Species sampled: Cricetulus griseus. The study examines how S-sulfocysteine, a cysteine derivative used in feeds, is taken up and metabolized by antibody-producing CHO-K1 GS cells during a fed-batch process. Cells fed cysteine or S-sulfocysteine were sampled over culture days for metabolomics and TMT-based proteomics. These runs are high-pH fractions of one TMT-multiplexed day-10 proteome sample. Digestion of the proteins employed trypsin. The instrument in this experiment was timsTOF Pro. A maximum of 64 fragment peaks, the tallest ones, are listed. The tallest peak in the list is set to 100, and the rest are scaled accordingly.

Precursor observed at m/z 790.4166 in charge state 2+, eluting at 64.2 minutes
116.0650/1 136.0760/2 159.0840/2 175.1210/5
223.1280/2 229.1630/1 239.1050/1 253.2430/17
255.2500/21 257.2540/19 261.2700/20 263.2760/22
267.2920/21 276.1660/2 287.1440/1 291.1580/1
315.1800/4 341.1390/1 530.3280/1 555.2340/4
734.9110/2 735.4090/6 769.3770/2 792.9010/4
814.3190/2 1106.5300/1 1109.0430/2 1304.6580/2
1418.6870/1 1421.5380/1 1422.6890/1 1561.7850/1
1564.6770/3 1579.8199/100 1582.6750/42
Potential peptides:
  [+304.2071]-TVAEQNLEDTR 60%
Fragment ions: y1 at 175.12, y2 at 276.17, b9 at 1304.66, p at 1579.82